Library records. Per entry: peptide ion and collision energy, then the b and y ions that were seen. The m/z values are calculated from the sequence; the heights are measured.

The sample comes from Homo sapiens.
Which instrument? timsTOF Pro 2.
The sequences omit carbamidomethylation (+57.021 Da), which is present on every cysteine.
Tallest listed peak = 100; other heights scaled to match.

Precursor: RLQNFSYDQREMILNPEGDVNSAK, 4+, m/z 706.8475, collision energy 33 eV
330.185 / 28 "b(5)^2"
398.251 / 3 "b(3)"
419.225 / 30 "y(4)"
458.722 / 3 "y(9)^2"
512.294 / 23 "b(4)"
515.744 / 12 "y(10)^2"
518.293 / 31 "y(5)"
576.775 / 14 "b(9)^2"
633.320 / 21 "y(6)"
659.362 / 17 "b(5)"
690.342 / 100 "y(7)"
719.347 / 47 "b(11)^2"
746.394 / 30 "b(6)"
784.867 / 96 "b(12)^2"
819.384 / 45 "y(8)"
841.409 / 55 "b(13)^2"
897.951 / 24 "b(14)^2"
916.437 / 66 "y(9)"
954.973 / 41 "b(15)^2"
958.463 / 35 "y(17)^2"
1024.485 / 19 "b(8)"
1030.480 / 22 "y(10)"
1154.045 / 26 "b(19)^2"

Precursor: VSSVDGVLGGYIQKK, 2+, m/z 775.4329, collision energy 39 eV
274.140 / 23 "b(3)"
275.208 / 26 "y(2)"
373.208 / 45 "b(4)"
403.266 / 45 "y(3)"
488.235 / 41 "b(5)"
516.350 / 32 "y(4)"
545.257 / 26 "b(6)"
644.325 / 31 "b(7)"
679.414 / 20 "y(5)"
736.435 / 17 "y(6)"
757.409 / 24 "b(8)"
793.457 / 100 "y(7)"
906.541 / 40 "y(8)"
1005.609 / 56 "y(9)"
1034.515 / 30 "b(11)"
1062.631 / 44 "y(10)"
1177.658 / 31 "y(11)"
1275.658 / 33 "b(13)"
1276.726 / 23 "y(12)"
1363.758 / 21 "y(13)"

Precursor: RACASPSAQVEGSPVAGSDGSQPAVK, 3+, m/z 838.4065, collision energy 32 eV
414.271 / 20 "y(4)"
473.235 / 28 "y(10)^2"
514.751 / 45 "b(10)^2"
546.245 / 22 "b(5)"
606.815 / 100 "y(13)^2"
607.783 / 31 "b(12)^2"
629.362 / 15 "y(6)"
643.298 / 25 "b(6)"
651.299 / 22 "b(13)^2"
678.841 / 31 "y(15)^2"
686.383 / 11 "y(7)"
699.825 / 24 "b(14)^2"
743.363 / 37 "y(16)^2"
749.359 / 15 "b(15)^2"
784.878 / 19 "b(16)^2"
801.367 / 22 "b(8)"
801.410 / 22 "y(8)"
856.905 / 39 "b(18)^2"
888.442 / 30 "y(9)"
929.426 / 26 "b(9)"
945.464 / 13 "y(10)"
984.487 / 24 "y(21)^2"
1016.501 / 17 "y(11)"
1028.494 / 10 "b(10)"
1050.474 / 43 "b(22)^2"
1115.569 / 32 "y(12)"
1157.537 / 5 "b(11)"
1184.053 / 32 "b(25)^2"
1212.622 / 19 "y(13)"
1214.558 / 10 "b(12)"
1299.654 / 5 "y(14)"
1301.590 / 6 "b(13)"
1356.675 / 19 "y(15)"
1485.718 / 14 "y(16)"
1497.711 / 5 "b(15)"